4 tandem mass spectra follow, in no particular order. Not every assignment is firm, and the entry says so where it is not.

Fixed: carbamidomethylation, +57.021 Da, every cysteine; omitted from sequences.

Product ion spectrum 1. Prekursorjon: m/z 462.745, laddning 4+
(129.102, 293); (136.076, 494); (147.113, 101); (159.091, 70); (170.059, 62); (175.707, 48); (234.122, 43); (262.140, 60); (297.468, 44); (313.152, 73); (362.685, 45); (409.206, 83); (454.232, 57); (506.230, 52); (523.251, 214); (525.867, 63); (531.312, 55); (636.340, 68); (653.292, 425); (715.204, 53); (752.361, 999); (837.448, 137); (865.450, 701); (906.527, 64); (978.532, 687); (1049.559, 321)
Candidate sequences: {"RACQHVILAYLNFDK": "high"}
Calculated monoisotopic mass: 1846.9512 Da; Peptide ends: one end was not made by the enzyme
Ion assignments:
| m/z | ion |
|---|---|
| 129.10 | y1-H2O |
| 136.08 | immonium Y |
| 147.11 | y1 |
| 262.14 | y2 |
| 409.21 | y3 |
| 506.23 | y4-NH3 |
| 523.25 | y4 |
| 636.34 | y5 |
| 653.29 | b5 |
| 752.36 | b6 |
| 837.45 | a7 |
| 865.45 | b7 |
| 978.53 | b8 |
| 1049.56 | b9 |

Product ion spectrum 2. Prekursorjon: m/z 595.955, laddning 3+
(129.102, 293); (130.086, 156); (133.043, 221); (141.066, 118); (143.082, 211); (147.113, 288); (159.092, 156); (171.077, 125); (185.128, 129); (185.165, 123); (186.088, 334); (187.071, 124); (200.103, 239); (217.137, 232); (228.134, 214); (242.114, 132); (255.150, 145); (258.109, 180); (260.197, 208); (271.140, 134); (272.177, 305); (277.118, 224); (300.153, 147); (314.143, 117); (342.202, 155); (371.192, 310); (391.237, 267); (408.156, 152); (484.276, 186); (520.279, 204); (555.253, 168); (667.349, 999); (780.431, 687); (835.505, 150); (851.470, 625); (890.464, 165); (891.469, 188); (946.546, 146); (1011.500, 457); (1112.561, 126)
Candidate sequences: {"[+43.0058]-AAQSTATTCAIFEMLK": "medium"}
Ion assignments:
| m/z | ion |
|---|---|
| 129.10 | y1-H2O |
| 130.09 | y1-NH3 |
| 133.04 | immonium C(cam) |
| 147.11 | y1 |
| 185.13 | AI internal |
| 186.09 | b2 |
| 200.10 | AQ internal |
| 260.20 | y2 |
| 277.12 | FE internal |
| 314.14 | b3 |
| 391.24 | y3 |
| 408.16 | FEM internal |
| 520.28 | y4 |
| 555.25 | b6-H2O |
| 667.35 | y5 |
| 780.43 | y6 |
| 851.47 | y7 |
| 1011.50 | y8 |

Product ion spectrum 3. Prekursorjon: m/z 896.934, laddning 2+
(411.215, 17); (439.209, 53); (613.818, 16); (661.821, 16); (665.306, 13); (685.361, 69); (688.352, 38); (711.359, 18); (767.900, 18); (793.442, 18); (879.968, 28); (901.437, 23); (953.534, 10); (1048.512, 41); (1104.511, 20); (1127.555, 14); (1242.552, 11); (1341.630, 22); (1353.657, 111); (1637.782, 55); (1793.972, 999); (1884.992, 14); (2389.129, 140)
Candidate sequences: {"GPHFPEPLNDPSDIEK as its M+1 isotope": "fairly high"}
Calculated monoisotopic mass: 1790.8475 Da
Ion assignments:
| m/z | ion |
|---|---|
| 411.22 | a4 |
| 439.21 | b4 |
| 665.31 | b6 |
| 688.35 | y6 |
| 1104.51 | b10 |
| 1127.56 | y10 |
| 1353.66 | y12 |
| 1637.78 | y14 |

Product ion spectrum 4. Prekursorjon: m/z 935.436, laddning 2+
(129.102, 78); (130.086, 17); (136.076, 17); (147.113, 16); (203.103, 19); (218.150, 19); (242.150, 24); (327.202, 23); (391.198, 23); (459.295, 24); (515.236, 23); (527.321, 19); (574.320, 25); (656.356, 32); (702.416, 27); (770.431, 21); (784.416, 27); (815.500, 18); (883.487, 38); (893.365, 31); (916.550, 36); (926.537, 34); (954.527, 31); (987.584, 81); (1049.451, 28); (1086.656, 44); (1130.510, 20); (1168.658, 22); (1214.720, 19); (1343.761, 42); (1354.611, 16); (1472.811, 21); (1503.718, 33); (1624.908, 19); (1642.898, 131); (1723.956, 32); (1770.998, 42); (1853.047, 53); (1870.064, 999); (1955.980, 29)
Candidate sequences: {"LQTATSAFGVGGDEMDAAK as its M+1 isotope": "fairly high"}
Calculated monoisotopic mass: 1867.8622 Da
Ion assignments:
| m/z | ion |
|---|---|
| 129.10 | y1-H2O |
| 130.09 | y1-NH3 |
| 147.11 | y1 |
| 218.15 | y2 |
| 242.15 | b2 |
| 893.37 | y9 |
| 1049.45 | y11 |

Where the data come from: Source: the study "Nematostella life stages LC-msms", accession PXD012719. Species of origin: Nematostella vectensis. Enzymatic digestion was performed using trypsin. The mass spectrometer was Q Exactive. Multiply charged fragments may be listed at their singly charged m/z, since the data were charge-deconvoluted.